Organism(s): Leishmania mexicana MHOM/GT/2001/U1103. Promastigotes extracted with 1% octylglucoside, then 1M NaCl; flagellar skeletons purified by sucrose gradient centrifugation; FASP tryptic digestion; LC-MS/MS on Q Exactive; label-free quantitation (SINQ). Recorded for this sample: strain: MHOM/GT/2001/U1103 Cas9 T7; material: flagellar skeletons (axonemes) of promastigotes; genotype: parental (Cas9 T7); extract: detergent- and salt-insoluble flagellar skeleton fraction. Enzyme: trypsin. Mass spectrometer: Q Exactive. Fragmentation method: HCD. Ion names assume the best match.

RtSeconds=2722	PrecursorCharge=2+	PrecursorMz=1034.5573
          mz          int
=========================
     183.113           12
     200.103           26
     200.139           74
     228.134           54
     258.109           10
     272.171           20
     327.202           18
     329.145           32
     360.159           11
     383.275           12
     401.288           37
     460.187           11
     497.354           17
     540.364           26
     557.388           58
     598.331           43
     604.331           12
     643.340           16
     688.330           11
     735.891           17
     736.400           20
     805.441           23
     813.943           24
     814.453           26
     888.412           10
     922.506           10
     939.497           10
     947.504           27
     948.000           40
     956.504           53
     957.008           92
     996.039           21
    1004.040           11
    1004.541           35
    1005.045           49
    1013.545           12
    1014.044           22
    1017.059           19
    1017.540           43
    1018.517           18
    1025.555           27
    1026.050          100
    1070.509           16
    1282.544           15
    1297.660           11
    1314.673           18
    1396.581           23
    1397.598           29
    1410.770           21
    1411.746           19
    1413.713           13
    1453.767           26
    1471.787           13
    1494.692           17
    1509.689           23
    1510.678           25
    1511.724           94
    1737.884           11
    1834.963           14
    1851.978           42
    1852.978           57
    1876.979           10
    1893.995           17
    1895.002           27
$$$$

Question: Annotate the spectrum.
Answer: 200.14 [a2+], 228.13 [b2+], 327.20 [b3+], 360.16 [internal MDL], 383.28 [internal LLR], 540.36 [y4-NH3+], 557.39 [y4+], 598.33 [b5+], 735.89 [y12++], 813.94 [y13++], 922.51 [b8+], 947.50 [b16++], 948.00 [b16++ 13C], 1025.56 [precursor-H2O++], 1026.05 [precursor-NH3++], 1453.77 [y12-NH3+], 1494.69 [b13-NH3+], 1511.72 [b13+], 1737.88 [b15+], 1876.98 [b16-NH3+], 1894.00 [b16+], 1895.00 [b16+ 13C]

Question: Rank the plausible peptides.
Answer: NIVDRPLNQTNMDLLRR
Posterior probability: 99%
Next best: none in contention